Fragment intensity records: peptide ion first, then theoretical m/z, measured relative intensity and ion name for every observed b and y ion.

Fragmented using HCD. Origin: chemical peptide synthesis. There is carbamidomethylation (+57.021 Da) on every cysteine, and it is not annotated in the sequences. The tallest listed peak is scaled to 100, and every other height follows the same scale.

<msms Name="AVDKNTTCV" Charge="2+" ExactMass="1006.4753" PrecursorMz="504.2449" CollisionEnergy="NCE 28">
<mzs>118.086 171.113 278.117 286.140 379.165 414.235 468.726 528.278 629.325 722.350 730.373 837.377 890.404 936.445</mzs>
<intensities>17 39 67 4 6 3 4 2 10 8 30 100 14 6</intensities>
<ann>"y1" "b2" "y2" "b3" "y3" "b4" "y8(2+)" "b5" "b6" "y6" "b7" "y7" "b8" "y8"</ann>
</msms>

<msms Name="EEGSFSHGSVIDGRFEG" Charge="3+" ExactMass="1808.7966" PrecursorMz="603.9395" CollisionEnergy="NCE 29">
<mzs>205.082 259.092 340.654 352.150 397.196 490.246 508.251 565.273 587.286 630.802 680.300 704.336 729.834 747.852 776.363 793.384 840.884 892.452 918.359 979.484 1036.506 1173.565</mzs>
<intensities>1 8 1 1 9 2 1 41 18 14 100 15 1 9 59 44 8 8 1 6 18 2</intensities>
<ann>"y2" "b2" "y6(2+)" "y3" "y7(2+)" "y9(2+)" "y4" "y5" "y11(2+)" "y12(2+)" "y6" "y13(2+)" "b14(2+)" "y14(2+)" "y15(2+)" "y7" "y16(2+)" "y8" "b9" "y9" "y10" "y11"</ann>
</msms>

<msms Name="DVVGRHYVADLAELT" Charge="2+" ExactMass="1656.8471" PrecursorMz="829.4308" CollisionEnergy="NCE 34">
<mzs>120.066 215.103 233.150 314.171 362.192 371.193 414.212 433.229 463.746 499.264 527.294 556.778 613.320 648.838 664.353 713.360 769.902 827.416 926.484 997.521 1112.548 1225.632 1296.670 1344.691 1425.712 1443.759</mzs>
<intensities>2 6 4 4 1 1 11 1 11 9 4 100 19 14 6 7 1 4 4 3 14 2 2 1 4 1</intensities>
<ann>"y1" "b2" "y2" "b3" "y3" "b4" "b7(2+)" "y4" "b8(2+)" "b9(2+)" "b5" "b10(2+)" "b11(2+)" "b12(2+)" "b6" "b13(2+)" "b14(2+)" "b7" "b8" "b9" "b10" "b11" "b12" "y12" "b13" "y13"</ann>
</msms>

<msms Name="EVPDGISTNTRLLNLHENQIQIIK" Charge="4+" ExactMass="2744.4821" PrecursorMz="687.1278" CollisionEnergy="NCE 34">
<mzs>147.113 187.144 229.118 260.197 373.281 441.198 501.340 561.817 618.359 683.392 712.403 769.104 807.447 839.798 856.525 974.060 985.568 1068.100 1122.627 1210.666 1396.743</mzs>
<intensities>100 24 51 61 21 8 17 34 9 13 72 68 96 57 29 10 48 59 18 13 12</intensities>
<ann>"y1" "y3(2+)" "b2" "y2" "y3" "b4" "y4" "y9(2+)" "y10(2+)" "y17(3+)" "y18(3+)" "y20(3+)" "y21(3+)" "y22(3+)" "y7" "y16(2+)" "y8" "y18(2+)" "y9" "y21(2+)" "b13"</ann>
</msms>

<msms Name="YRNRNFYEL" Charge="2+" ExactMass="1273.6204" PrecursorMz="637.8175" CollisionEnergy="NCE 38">
<mzs>132.102 295.662 320.172 352.683 426.217 434.215 507.749 556.286 572.270 590.316 841.420 955.463</mzs>
<intensities>64 66 39 95 44 17 50 25 100 22 27 87</intensities>
<ann>"y1" "b4(2+)" "b2" "b5(2+)" "b6(2+)" "b3" "b7(2+)" "y8(2+)" "b8(2+)" "b4" "y6" "y7"</ann>
</msms>

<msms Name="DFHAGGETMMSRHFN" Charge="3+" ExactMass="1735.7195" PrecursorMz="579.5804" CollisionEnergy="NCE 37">
<mzs>133.061 263.103 280.129 396.185 400.162 417.188 461.705 471.199 512.229 528.220 573.289 585.242 633.771 660.321 660.777 669.290 714.284 729.306 737.819 791.362 815.332 922.402 1023.450 1152.492 1266.535</mzs>
<intensities>64 27 21 8 100 13 9 26 16 6 13 17 6 61 20 11 26 8 6 60 19 30 12 5 5</intensities>
<ann>"y1" "b2" "y2" "y6(2+)" "b3" "y3" "y7(2+)" "b4" "y8(2+)" "b5" "y4" "b6" "y11(2+)" "y5" "b12(2+)" "y12(2+)" "b7" "b13(2+)" "y13(2+)" "y6" "b8" "y7" "y8" "y9" "y11"</ann>
</msms>

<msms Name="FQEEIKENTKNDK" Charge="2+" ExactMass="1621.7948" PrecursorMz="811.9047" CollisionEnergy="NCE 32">
<mzs>147.113 262.140 276.134 376.183 405.177 488.757 504.278 534.219 545.299 605.325 609.820 647.304 674.341 681.338 719.368 738.370 738.852 775.398 848.411 904.441 976.506 1018.484 1089.590 1119.532 1218.632 1247.627 1347.675 1361.670 1476.697</mzs>
<intensities>15 23 100 46 34 2 11 39 4 11 5 14 22 7 22 14 26 3 39 9 58 6 32 3 20 6 42 2 4</intensities>
<ann>"y1" "y2" "b2" "y3" "b3" "y8(2+)" "y4" "b4" "y9(2+)" "y5" "y10(2+)" "b5" "y11(2+)" "b11(2+)" "y6" "y12(2+)" "b12(2+)" "b6" "y7" "b7" "y8" "b8" "y9" "b9" "y10" "b10" "y11" "b11" "b12"</ann>
</msms>

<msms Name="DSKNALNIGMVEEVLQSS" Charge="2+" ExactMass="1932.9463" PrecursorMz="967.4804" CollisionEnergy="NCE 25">
<mzs>106.050 193.082 321.140 331.161 434.225 445.204 516.241 522.761 533.293 572.295 629.325 636.816 662.336 701.338 743.368 750.872 791.378 807.414 856.452 866.451 871.443 890.447 913.474 914.959 1021.487 1044.514 1078.509 1143.583 1191.593 1272.625 1305.635 1401.668 1500.736</mzs>
<intensities>8 10 100 8 55 11 27 3 16 9 64 15 14 77 40 73 24 33 97 4 43 15 11 49 4 36 27 36 11 15 9 12 9</intensities>
<ann>"y1" "y2" "y3" "b3" "y4" "b4" "b5" "b10(2+)" "y5" "b11(2+)" "b6" "b12(2+)" "y6" "b13(2+)" "b7" "b14(2+)" "y7" "b15(2+)" "b8" "y16(2+)" "b16(2+)" "y8" "b9" "b17(2+)" "y9" "b10" "y10" "b11" "y11" "b12" "y12" "b13" "b14"</ann>
</msms>

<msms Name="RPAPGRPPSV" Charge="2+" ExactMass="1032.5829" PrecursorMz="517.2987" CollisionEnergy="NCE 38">
<mzs>118.086 205.118 254.161 302.171 318.190 325.198 355.203 399.224 415.243 439.248 458.759 479.272 612.346 635.374 709.399 780.436 877.489</mzs>
<intensities>3 5 12 20 12 14 24 73 2 4 15 22 6 8 58 23 100</intensities>
<ann>"y1" "y2" "b2" "y3" "b6(2+)" "b3" "y7(2+)" "y4" "b8(2+)" "y9(2+)" "b9(2+)" "b5" "y6" "b6" "y7" "y8" "y9"</ann>
</msms>

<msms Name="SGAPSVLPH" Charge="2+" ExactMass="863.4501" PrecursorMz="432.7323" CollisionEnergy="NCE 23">
<mzs>145.061 156.077 216.098 253.130 276.661 313.151 325.187 360.706 366.214 389.216 400.183 465.282 499.251 552.314 612.335 649.367 720.404 777.425</mzs>
<intensities>8 2 10 13 1 1 100 7 2 1 1 2 1 5 1 20 1 1</intensities>
<ann>"b2" "y1" "b3" "y2" "y5(2+)" "b4" "y6(2+)" "y7(2+)" "y3" "y8(2+)" "b5" "y4" "b6" "y5" "b7" "y6" "y7" "y8"</ann>
</msms>